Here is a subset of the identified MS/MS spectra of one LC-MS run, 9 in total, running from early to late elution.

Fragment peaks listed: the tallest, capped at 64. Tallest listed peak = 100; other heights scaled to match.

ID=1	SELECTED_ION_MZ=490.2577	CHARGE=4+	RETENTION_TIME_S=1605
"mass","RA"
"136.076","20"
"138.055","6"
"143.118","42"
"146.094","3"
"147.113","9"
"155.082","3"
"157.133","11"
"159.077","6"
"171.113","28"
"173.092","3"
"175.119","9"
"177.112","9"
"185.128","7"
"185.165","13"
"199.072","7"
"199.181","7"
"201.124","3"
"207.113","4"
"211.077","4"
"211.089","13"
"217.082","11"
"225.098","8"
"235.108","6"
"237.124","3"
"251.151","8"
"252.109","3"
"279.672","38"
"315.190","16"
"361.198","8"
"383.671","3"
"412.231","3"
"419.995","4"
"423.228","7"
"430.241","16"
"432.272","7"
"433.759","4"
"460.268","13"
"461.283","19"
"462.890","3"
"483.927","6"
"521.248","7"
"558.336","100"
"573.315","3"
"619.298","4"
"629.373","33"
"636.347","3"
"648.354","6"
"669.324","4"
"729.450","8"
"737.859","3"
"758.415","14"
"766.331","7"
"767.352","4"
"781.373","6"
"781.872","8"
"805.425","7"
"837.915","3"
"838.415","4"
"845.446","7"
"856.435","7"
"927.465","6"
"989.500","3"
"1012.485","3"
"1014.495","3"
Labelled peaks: y1 +K = 147.113, y4 +SAR = 461.283, y5 +P = 558.336, y5 2+ = 279.672, y6 +A = 629.373, y6 2+ = 315.190, y7 +E = 758.415, y8 +S = 845.446, y8 2+ = 423.228, y10 +GS = 989.500, y13 2+ +SNF = 669.324, y14 2+ +H = 737.859, y15 2+ +S = 781.373, y15 3+ = 521.248, y16 2+ +L = 837.915, b2 +VA = 171.113, b8-NH3 = 805.425, a2 = 143.118, int. AL-CO = 157.133, int. SA = 159.077, int. AL = 185.128, int. SE-H2O = 199.072, int. LS = 201.124, int. SE = 217.082, int. SH = 225.098, int. PSAR = 412.231, y15 2+ M+1 = 781.872, y16 2+ M+1 = 838.415
Candidate: VALLSHSNFGSSEAPSARK
Est. probability: 0.99
Close rivals: n/a
Molecular formula: C84H136N26O28

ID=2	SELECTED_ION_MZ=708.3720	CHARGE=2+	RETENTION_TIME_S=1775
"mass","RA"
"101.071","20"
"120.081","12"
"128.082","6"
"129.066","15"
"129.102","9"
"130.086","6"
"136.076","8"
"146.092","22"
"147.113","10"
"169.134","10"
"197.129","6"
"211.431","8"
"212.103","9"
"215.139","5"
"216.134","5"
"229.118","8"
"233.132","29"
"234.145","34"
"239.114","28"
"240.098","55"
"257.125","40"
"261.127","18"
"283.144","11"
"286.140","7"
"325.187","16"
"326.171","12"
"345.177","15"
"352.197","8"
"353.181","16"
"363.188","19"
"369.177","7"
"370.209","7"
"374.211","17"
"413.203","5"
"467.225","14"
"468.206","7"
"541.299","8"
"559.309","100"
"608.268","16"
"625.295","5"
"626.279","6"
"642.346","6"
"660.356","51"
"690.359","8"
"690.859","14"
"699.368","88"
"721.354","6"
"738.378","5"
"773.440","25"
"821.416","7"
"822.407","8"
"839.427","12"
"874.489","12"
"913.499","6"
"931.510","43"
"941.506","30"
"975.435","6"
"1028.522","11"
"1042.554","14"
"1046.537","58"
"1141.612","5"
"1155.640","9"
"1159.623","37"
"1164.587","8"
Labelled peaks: y1 +K = 147.113, y2 +S = 234.145, y3 +E = 363.188, y5 +PV = 559.309, y6 +T = 660.356, y7 +I = 773.440, y8 +T = 874.489, y9 +G = 931.510, y10 +D = 1046.537, y11 +I = 1159.623, b2 +QQ = 257.125, b3 +I = 370.209, y1-H2O = 129.102, y1-NH3 = 130.086, y2-H2O = 216.134, y3-H2O = 345.177, y5-H2O = 541.299, y6-H2O = 642.346, y9-H2O = 913.499, y10-H2O = 1028.522, y11-H2O = 1141.612, b2-H2O = 239.114, b2-NH3 = 240.098, b3-H2O = 352.197, b3-NH3 = 353.181, b4-H2O = 467.225, b4-NH3 = 468.206, b6-H2O = 625.295, b6-NH3 = 626.279, b7-H2O = 738.378, b8-H2O = 839.427, b11-H2O = 1164.587, a1 = 101.071, p-H2O 2+ = 699.368, int. PV-CO = 169.134, int. PV = 197.129, int. TI = 215.139, int. ID = 229.118, int. IDG = 286.140, int. PVE = 326.171, int. PVES = 413.203
Candidate: QQIDGTITPVESK
Est. probability: 0.99
Close rivals: n/a
Molecular formula: C60H102N16O23

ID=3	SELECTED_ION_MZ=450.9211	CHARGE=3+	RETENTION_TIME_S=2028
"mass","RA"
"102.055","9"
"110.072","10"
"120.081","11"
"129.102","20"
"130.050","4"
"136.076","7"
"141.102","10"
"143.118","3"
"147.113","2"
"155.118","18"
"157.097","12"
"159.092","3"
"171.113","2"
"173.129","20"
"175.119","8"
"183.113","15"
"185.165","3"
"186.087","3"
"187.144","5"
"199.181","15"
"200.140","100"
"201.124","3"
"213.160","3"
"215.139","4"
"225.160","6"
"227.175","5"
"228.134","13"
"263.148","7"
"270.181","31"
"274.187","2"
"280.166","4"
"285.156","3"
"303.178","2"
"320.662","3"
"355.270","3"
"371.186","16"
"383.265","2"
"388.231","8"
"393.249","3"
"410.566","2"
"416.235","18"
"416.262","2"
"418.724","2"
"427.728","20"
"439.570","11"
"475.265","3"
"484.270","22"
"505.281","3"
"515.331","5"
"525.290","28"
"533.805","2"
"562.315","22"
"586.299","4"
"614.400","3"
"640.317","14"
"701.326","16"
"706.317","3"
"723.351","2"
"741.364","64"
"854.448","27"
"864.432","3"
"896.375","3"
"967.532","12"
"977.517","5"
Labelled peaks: y1 +R = 175.119, y2 +V = 274.187, y3 +N = 388.231, y4 +H = 525.290, y4 2+ = 263.148, y5 +D = 640.317, y5 2+ = 320.662, y6 +T = 741.364, y6 2+ = 371.186, y7 +I = 854.448, y7 2+ = 427.728, y8 +L = 967.532, y8 2+ = 484.270, y9 2+ +V = 533.805, y10 2+ +G = 562.315, b2 +NI = 228.134, b3 +G = 285.156, y6-H2O = 723.351, y7-H2O 2+ = 418.724, y8-H2O 2+ = 475.265, a2 = 200.140, int. GV-CO = 129.102, int. IG-CO = 143.118, int. GV = 157.097, int. IG = 171.113, int. VL-CO = 185.165, int. IT-CO = 187.144, int. LI-CO = 199.181, int. VL = 213.160, int. IT = 215.139, int. LI = 227.175, int. IGV = 270.181, int. IGVL = 383.265, immonium H = 110.072
Candidate: NIGVLITDHNVR
Est. probability: 0.99
Close rivals: n/a
Molecular formula: C58H99N19O18

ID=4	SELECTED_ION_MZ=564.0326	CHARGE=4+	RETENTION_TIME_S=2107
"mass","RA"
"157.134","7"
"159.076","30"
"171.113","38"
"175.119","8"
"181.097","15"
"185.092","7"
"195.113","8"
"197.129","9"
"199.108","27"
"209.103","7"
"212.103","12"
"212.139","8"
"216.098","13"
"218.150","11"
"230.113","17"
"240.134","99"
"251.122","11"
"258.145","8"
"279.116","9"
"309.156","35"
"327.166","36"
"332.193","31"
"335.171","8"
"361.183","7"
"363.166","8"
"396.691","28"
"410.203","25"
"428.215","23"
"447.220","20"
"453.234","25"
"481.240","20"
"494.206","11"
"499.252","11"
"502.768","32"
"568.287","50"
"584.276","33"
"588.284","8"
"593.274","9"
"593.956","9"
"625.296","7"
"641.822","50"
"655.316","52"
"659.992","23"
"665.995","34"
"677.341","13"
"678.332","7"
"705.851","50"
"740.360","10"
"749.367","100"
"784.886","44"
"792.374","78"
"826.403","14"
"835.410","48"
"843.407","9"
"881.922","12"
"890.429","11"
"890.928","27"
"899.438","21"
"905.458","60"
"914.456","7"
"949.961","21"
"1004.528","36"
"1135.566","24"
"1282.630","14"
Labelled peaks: y2 +AK = 218.150, y3 +N = 332.193, y4 +D = 447.220, y5 +H = 584.276, y6 +A = 655.316, y7 +H = 792.374, y7 2+ = 396.691, y8 +L = 905.458, y8 2+ = 453.234, y9 +V = 1004.528, y9 2+ = 502.768, y10 +M = 1135.566, y10 2+ = 568.287, y11 +F = 1282.630, y11 2+ = 641.822, y11 3+ = 428.215, y12 2+ +A = 677.341, y13 2+ +G = 705.851, y14 2+ +S = 749.367, y15 2+ +A = 784.886, y17 2+ +QT = 899.438, y18 2+ +T = 949.961, y19 3+ +P = 665.995, b2 +GT = 159.076, b3 +V = 258.145, y14-H2O 2+ = 740.360, y17-H2O 2+ = 890.429, y17-NH3 2+ = 890.928, b3-H2O = 240.134, int. PT-CO = 171.113, int. PT-H2O = 181.097, int. VP = 197.129, int. PT = 199.108, int. HA = 209.103, int. TQ-H2O = 212.103, int. ASG = 216.098, int. TQ = 230.113, int. FM-CO = 251.122, int. FM = 279.116, int. PTQ-H2O = 309.156, int. PTQ = 327.166, int. SGAF = 363.166, int. PTQTA = 499.252
Candidate: GTVPTQTASGAFMVLHAHDNAK
Est. probability: 0.99
Close rivals: n/a
Molecular formula: C97H153N29O31S

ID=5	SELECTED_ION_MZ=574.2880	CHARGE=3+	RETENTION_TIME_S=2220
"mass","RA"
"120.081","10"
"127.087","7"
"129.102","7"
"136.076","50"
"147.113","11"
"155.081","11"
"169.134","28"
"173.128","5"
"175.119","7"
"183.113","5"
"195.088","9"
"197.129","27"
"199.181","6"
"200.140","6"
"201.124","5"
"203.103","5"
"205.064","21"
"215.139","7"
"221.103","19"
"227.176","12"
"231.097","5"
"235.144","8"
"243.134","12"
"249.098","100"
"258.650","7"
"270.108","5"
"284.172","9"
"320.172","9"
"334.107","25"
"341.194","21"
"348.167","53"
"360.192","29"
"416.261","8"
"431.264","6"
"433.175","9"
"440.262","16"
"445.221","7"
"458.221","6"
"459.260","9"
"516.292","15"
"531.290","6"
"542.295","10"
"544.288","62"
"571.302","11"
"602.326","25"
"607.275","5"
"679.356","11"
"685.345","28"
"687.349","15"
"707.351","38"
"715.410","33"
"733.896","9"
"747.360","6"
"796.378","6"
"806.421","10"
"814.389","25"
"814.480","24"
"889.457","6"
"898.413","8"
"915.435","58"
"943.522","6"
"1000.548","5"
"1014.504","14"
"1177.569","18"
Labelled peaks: y1 +K = 147.113, y2 +H = 284.172, y3 +G = 341.194, y4 +V = 440.262, y5 +M = 571.302, y6 +N = 685.345, y7 +E = 814.389, y8 +T = 915.435, y8 2+ = 458.221, y9 +V = 1014.504, y10 +Y = 1177.569, y12 2+ +PV = 687.349, b2 +[Gln->pyro-Glu]-QH = 249.098, b3 +V = 348.167, b4 +P = 445.221, b5 +V = 544.288, b6 +Y = 707.351, b7 +V = 806.421, y1-H2O = 129.102, y7-H2O = 796.378, y8-NH3 = 898.413, b8-H2O = 889.457, a2 = 221.103, a3 = 320.172, a5 = 516.292, a6 = 679.356, int. VP-CO = 169.134, int. VT-CO = 173.128, int. VT-H2O = 183.113, int. GH = 195.088, int. VP = 197.129, int. VT = 201.124, int. TE-CO = 203.103, int. TE = 231.097, int. PVY = 360.192, int. VPVY = 459.260, immonium Y = 136.076
Candidate: [Gln->pyro-Glu]-QHVPVYVTENMVGHK
Est. probability: 0.99
Close rivals: n/a
Molecular formula: C77H117N21O22S

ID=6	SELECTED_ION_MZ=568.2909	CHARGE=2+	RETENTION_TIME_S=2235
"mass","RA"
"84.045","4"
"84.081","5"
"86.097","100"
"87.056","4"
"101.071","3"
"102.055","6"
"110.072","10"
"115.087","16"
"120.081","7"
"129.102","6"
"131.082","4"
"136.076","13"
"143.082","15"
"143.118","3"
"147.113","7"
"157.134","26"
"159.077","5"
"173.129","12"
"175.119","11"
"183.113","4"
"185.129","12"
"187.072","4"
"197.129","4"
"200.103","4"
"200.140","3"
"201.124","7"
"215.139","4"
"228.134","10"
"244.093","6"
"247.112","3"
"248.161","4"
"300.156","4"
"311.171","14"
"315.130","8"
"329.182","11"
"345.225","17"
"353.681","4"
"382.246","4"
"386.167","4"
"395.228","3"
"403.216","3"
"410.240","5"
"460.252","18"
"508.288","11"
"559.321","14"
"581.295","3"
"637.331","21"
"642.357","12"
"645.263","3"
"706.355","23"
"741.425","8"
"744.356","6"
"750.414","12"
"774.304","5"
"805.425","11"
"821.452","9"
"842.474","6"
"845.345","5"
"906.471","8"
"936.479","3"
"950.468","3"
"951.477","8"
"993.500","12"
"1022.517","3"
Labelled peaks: y1 +R = 175.119, y4 +GYI = 508.288, y5 +E = 637.331, y6 +I = 750.414, y7 +A = 821.452, y8 +D = 936.479, y9 +G = 993.500, b2 +AA = 143.082, b3 +G = 200.103, b4 +D = 315.130, b5 +A = 386.167, a2 = 115.087, int. AGD = 244.093, int. DAI = 300.156, immonium E-H2O = 84.045, immonium L/I = 86.097, immonium E = 102.055, immonium Y = 136.076
Candidate: AAGDAIEGYIR
Est. probability: 0.98
Close rivals: n/a
Molecular formula: C49H78N14O17

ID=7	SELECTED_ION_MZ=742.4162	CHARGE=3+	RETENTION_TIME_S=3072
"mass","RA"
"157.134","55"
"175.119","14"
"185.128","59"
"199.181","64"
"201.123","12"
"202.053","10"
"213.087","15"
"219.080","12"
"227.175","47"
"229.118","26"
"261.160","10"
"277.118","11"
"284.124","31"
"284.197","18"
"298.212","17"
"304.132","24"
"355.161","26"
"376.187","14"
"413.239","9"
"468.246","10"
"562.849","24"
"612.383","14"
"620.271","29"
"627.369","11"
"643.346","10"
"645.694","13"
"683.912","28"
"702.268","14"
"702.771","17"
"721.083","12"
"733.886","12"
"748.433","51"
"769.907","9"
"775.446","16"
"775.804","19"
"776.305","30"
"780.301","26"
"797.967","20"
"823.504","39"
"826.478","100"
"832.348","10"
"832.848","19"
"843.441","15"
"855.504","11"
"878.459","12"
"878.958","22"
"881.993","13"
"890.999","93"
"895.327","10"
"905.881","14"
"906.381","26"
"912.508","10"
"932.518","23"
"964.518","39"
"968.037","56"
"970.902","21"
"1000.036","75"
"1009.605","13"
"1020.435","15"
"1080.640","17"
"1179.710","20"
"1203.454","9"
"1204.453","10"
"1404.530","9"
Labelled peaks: y1 +R = 175.119, y9 = 855.504, y11 2+ +IR = 562.849, y12 2+ +E = 627.369, y13 2+ +L = 683.912, y14 2+ +E = 748.433, y15 2+ +V = 797.967, y16 2+ +G = 826.478, y17 2+ +E = 890.999, y18 2+ +M[Oxidation] = 964.518, y18 3+ = 643.346, y19 2+ +A = 1000.036, b2 +LL = 227.175, b3 +A = 298.212, y6-H2O = 612.383, y17-H2O 2+ = 881.993, y18-CH4SO 2+ = 932.518, y19-CH4SO 2+ = 968.037, a2 = 199.181, p-CH4SO 3+ = 721.083, int. LA-CO = 157.134, int. LA = 185.128, int. LS = 201.123, int. AM[Oxidation] = 219.080, int. VE = 229.118
Candidate: LLAM[Oxidation]EGVELEIRPGALSAIAR
Est. probability: 0.99
Close rivals: n/a
Molecular formula: C97H169N27O30S

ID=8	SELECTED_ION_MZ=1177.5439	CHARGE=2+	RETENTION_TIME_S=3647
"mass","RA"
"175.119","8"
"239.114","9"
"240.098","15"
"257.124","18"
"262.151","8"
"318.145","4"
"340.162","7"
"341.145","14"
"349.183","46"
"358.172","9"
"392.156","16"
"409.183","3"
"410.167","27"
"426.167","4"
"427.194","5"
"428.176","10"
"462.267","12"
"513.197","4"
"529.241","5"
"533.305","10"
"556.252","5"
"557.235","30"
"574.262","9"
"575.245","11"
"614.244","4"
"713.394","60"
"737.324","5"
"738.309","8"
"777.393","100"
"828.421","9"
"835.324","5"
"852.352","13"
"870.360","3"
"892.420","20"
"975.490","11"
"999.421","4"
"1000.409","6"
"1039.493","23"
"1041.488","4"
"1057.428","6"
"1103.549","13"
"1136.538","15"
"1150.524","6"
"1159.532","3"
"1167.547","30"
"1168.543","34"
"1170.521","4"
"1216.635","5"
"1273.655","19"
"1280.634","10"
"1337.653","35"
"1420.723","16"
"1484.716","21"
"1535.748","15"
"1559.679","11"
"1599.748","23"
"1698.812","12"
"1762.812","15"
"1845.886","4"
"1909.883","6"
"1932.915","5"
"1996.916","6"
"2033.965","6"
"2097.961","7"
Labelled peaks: y1 +R = 175.119, y2 +S = 262.151, y3 +S = 349.183, y4 +I = 462.267, y5 +A = 533.305, y7 +PM[Oxidation] = 777.393, y8 +D = 892.420, y9 +F = 1039.493, y10 +Q = 1167.547, y11 +L = 1280.634, y12 +G = 1337.653, y13 +F = 1484.716, y14 +D = 1599.748, y15 +Y = 1762.812, y16 +F = 1909.883, y17 +S = 1996.916, y18 +T = 2097.961, b2 +QQ = 257.124, b3 +T = 358.172, b7 = 870.360, y7-CH4SO = 713.394, y8-CH4SO = 828.421, y9-CH4SO = 975.490, y10-CH4SO = 1103.549, y10-NH3 = 1150.524, y11-CH4SO = 1216.635, y12-CH4SO = 1273.655, y13-CH4SO = 1420.723, y14-CH4SO = 1535.748, y15-CH4SO = 1698.812, y16-CH4SO = 1845.886, y17-CH4SO = 1932.915, y18-CH4SO = 2033.965, b2-H2O = 239.114, b2-NH3 = 240.098, b3-H2O = 340.162, b3-NH3 = 341.145, b4-H2O = 427.194, b4-NH3 = 428.176, b5-H2O = 574.262, b5-NH3 = 575.245, b6-H2O = 737.324, b6-NH3 = 738.309, b7-H2O = 852.352, b8-H2O = 999.421, b8-NH3 = 1000.409, b9-NH3 = 1057.428, b10-NH3 = 1170.521, b13-H2O = 1559.679, p-H2O 2+ = 1168.543, int. FYD = 426.167, int. SFYD = 513.197
Candidate: QQTSFYDFGLQFDPM[Oxidation]AISSR
Est. probability: 0.99
Close rivals: n/a
Molecular formula: C105H152N26O34S

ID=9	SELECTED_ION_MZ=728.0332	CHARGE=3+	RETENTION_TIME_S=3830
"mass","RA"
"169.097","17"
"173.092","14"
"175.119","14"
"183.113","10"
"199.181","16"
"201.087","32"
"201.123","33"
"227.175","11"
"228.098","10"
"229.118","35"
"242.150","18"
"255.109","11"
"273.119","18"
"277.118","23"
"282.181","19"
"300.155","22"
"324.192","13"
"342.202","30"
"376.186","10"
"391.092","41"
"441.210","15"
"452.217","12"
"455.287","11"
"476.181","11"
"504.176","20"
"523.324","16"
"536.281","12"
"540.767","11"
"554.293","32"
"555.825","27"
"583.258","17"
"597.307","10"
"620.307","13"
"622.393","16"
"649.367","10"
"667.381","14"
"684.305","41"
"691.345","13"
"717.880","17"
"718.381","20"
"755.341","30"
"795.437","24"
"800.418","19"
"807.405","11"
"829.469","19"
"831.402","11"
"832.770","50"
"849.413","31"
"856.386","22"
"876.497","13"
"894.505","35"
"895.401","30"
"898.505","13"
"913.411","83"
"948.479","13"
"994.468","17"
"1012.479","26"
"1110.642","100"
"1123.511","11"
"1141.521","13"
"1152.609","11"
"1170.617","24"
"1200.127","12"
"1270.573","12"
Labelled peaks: y4 = 452.217, y5 +M = 583.258, y6 +T = 684.305, y7 +A = 755.341, y8 +T = 856.386, y9 +G = 913.411, y10 +V = 1012.479, y11 +E = 1141.521, b4 = 273.119, b6 +PA = 441.210, b7 +I = 554.293, b8 +L = 667.381, b9 +Q = 795.437, b10 +V = 894.505, b12 +FE = 1170.617, y2-NH3 = 201.123, y6-CH4SO = 620.307, y7-CH4SO = 691.345, y9-CH4SO = 849.413, y9-H2O = 895.401, y10-CH4SO = 948.479, y10-H2O = 994.468, y11-H2O = 1123.511, y12-H2O = 1270.573, b4-H2O = 255.109, b7-H2O = 536.281, b8-H2O = 649.367, b10-H2O = 876.497, b12-H2O = 1152.609, int. PA = 169.097, int. TA = 173.092, int. IL-CO = 199.181, int. IL = 227.175, int. EV = 229.118, int. LQ = 242.150, int. FE = 277.118, int. PAI = 282.181, int. VFE = 376.186, int. PAILQ = 523.324, int. PAILQV = 622.393
Candidate: AGGSPAILQVFEVGTATMM[Oxidation]SAK
Est. probability: 0.95
Close rivals: n/a
Molecular formula: C94H156N24O31S2

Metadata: Origin (species): Cupriavidus necator H16. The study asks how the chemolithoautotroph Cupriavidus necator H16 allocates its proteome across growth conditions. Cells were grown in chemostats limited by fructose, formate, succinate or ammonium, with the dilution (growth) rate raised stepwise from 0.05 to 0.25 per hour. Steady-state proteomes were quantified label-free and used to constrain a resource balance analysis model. The sample: strain: H16 (DSM 428); genome: GCA_000009285.2; material: whole cells; setting: chemostat steady state; medium: minimal medium, ammonium limitation (fructose carbon source); dilution rate: 0.25 per hour. Digest: trypsin. Peptides were fragmented with HCD and the spectra were recorded on Q Exactive HF.